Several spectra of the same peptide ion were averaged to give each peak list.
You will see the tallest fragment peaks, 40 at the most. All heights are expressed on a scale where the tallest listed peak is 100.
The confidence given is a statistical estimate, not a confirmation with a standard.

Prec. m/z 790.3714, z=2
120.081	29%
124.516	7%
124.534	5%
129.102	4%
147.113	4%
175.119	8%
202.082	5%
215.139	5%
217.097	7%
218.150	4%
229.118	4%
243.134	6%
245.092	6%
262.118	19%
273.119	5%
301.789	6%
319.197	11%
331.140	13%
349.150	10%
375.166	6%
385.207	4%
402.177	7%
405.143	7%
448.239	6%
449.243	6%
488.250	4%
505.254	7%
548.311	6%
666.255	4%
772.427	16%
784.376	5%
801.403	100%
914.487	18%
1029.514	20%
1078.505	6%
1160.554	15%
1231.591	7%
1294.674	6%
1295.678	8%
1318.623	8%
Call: FNSAMDIPAQGLC(+57.02)R
Posterior probability: 99%
Lower-ranked matches: nothing close
Chemical formula: C66H106N20O21S2
Taxon: Escherichia coli
Order taken from the database: F1-N2, P8-Q10, G11-C13
Annotated peaks: 120.081 imm(F), 175.119 y1, 202.082 int. NS, 229.118 int. DI, 245.092 b2-NH3, 262.118 b2, 273.119 int. NSA, 331.140 b3-H2O, 349.150 b3, 402.177 b4-H2O, 405.143 int. SAMD, 505.254 y4, 666.255 b6, 784.376 y7-NH3, 801.403 y7, 914.487 y8, 1029.514 y9, 1160.554 y10, 1231.591 y11, 1318.623 y12

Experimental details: The specimen is from Escherichia coli. For these spectra the fragmentation method was HCD.